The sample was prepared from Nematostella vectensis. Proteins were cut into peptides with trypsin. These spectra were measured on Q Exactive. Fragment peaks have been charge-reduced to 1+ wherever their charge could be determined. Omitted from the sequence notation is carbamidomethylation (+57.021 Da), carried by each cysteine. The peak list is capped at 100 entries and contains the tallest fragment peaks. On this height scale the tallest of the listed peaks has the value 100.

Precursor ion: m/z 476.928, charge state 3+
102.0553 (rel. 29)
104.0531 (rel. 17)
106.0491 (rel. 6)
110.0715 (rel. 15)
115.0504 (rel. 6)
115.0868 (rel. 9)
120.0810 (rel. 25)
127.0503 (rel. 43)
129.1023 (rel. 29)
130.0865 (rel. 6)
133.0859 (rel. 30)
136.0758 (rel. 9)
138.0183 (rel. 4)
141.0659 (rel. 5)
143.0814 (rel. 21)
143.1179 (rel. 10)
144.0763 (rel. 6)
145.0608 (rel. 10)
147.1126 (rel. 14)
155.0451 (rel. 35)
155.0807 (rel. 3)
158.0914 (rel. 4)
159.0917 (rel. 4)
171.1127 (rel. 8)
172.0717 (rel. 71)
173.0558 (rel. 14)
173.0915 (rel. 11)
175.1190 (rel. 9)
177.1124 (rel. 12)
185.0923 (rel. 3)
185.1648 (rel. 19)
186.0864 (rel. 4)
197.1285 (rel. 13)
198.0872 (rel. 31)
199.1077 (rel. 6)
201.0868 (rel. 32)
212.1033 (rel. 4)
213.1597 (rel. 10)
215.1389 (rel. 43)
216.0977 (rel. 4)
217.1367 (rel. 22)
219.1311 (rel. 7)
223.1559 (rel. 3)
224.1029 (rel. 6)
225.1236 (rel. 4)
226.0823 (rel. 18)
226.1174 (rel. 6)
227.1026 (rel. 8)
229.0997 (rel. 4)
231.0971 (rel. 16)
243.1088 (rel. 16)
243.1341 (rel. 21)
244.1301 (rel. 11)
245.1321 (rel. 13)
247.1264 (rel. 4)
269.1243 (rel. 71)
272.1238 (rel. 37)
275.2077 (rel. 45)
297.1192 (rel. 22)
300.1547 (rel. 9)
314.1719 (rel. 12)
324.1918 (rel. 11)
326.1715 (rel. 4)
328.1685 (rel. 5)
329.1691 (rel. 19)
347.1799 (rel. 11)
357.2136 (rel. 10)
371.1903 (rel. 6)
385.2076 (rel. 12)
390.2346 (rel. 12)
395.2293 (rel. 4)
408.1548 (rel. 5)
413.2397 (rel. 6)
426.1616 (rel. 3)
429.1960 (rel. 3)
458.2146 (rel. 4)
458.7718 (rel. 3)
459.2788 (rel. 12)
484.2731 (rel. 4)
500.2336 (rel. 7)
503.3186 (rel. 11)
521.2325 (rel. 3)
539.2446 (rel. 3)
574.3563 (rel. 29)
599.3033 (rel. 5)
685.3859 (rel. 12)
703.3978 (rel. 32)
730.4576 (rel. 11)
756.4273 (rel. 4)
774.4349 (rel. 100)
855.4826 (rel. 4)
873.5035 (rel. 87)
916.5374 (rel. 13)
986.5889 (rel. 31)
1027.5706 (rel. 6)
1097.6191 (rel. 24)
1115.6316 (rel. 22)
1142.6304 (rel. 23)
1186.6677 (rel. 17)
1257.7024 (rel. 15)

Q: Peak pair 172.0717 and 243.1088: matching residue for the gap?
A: For a gap of 71.0371, the match is alanine (A), with residue mass 71.0371.

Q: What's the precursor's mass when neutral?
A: M = (m/z − 1.00728) × 3 = 1427.762 Da.

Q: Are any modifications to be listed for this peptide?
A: The answer is no.

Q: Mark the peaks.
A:
147.1126,y1 +K
275.2077,y2 +K
390.2346,y3 +D
503.3186,y4 +L
574.3563,y5 +A
703.3978,y6 +E
774.4349,y7 +A
873.5035,y8 +V
986.5889,y9 +I
1115.6316,y10 +E
1186.6677,y11 +A
1257.7024,y12 +A
172.0717,b2 +GN
243.1088,b3 +A
129.1023,y1-H2O
130.0865,y1-NH3
685.3859,y6-H2O
756.4273,y7-H2O
1097.6191,y10-H2O
155.0451,b2-NH3
226.0823,b3-NH3
297.1192,b4-NH3
426.1616,b5-NH3
539.2446,b6-NH3
144.0763,a2
115.0868,AA-CO internal
143.0814,AA internal
143.1179,VA-CO internal
158.0914,NA-CO internal
171.1127,VA internal
173.0915,AE-CO internal
185.1648,IV-CO internal
186.0864,NA internal
201.0868,AE internal
213.1597,IV internal
215.1389,EI-CO internal
225.1236,EI-H2O internal
243.1341,EI internal
244.1301,DK internal
272.1238,AAE internal
300.1547,VAE internal
314.1719,AEI internal
357.2136,LDK internal
371.1903,VAEA internal
385.2076,AAEI internal
413.2397,AEIV internal
429.1960,EALD internal
102.0553,imm(E)

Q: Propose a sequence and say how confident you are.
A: GNAAEIVAEALDKK
Conf.: confident, 99%